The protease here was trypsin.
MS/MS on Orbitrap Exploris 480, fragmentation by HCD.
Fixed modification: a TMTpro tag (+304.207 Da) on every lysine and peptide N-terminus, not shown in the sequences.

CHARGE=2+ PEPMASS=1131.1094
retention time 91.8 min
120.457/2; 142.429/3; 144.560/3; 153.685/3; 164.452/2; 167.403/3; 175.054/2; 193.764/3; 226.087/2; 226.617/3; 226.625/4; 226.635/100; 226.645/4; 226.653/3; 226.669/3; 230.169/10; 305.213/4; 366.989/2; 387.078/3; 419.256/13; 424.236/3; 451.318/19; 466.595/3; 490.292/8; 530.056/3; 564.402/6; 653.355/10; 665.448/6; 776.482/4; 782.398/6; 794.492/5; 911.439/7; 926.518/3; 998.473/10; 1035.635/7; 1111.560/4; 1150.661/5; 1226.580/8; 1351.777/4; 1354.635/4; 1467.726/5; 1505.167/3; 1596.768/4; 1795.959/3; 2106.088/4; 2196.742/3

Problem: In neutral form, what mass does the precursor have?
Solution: The expression (m/z − 1.00728) × 2 evaluates to 2260.204 Da.

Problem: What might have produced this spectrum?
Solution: NAYEESLDQLETLK 99%

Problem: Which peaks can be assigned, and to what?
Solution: y1 = 451.318 | y2 = 564.402 | y3 = 665.448 | y4 = 794.492 | y6 = 1035.635 | y7 = 1150.661 | b1 = 419.256 | b2 = 490.292 | b3 = 653.355 | b4 = 782.398 | b5 = 911.439 | b6 = 998.473 | b7 = 1111.560 | b8 = 1226.580 | b9 = 1354.635 | b10 = 1467.726 | b11 = 1596.768 | y4-H2O = 776.482 | cleaved tag = 305.213

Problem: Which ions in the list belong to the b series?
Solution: b1, b2, b3, b4, b5, b6, b7, b8, b9, b10 and b11.